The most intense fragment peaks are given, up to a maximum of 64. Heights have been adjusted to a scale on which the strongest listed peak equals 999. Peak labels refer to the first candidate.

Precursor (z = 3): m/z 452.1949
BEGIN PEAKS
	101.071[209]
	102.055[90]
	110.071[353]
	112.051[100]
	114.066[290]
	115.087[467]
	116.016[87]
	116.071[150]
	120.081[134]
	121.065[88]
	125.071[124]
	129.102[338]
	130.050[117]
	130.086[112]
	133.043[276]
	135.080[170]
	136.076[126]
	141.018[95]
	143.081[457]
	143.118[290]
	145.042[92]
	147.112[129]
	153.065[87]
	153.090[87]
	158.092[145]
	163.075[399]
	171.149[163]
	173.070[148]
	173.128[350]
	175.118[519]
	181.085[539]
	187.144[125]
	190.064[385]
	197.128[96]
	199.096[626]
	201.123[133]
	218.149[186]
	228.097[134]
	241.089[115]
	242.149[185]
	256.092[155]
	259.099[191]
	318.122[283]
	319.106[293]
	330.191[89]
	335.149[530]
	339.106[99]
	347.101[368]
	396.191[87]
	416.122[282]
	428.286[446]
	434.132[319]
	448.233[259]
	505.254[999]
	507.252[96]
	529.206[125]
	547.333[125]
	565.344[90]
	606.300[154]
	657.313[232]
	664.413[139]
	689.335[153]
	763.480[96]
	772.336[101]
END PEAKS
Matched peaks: 175.118 is y1 +R, 335.149 is y2 +C(cam), 448.233 is y3 +L, 505.254 is y4 +G, 606.300 is y5 +T, 347.101 is b2 +(cam)-C(cam)E, 434.132 is b3 +S, 158.092 is y1-NH3, 318.122 is y2-NH3, 416.122 is b3-H2O, 529.206 is b4-H2O, 190.064 is a1, 319.106 is a2, 102.055 is immonium E, 133.043 is immonium C(cam)
Peptide: (cam)-C(cam)ESLDSTGLC(cam)R
Confidence: 0.75
Lower-ranked matches: C(cam)E(cam)SLDSTGLC(cam)R - 0.10

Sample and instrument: The sample originates from Rattus norvegicus. Conditions of this sample: method: nanoLC-MS/MS, data-dependent acquisition, label-free. The peptides result from digestion with trypsin.